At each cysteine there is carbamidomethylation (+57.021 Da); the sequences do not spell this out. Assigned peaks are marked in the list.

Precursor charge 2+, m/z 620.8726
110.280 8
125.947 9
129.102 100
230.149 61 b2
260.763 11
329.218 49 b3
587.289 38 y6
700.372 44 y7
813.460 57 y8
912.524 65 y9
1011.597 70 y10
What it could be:
1. TKVVIIGSGPNR, 0.90
Molecular formula: C54H97N17O16 | Share of listed intensity explained: 75% | Bonds covered: 5 of 11 | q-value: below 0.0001 | Order taken from the database: T1-K2, G7-R12

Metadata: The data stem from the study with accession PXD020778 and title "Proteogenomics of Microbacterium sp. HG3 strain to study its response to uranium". The biological material was derived from Microbacterium sp. The sample: strain: HG3. enzyme=trypsin. The peptides were measured on Q Exactive HF.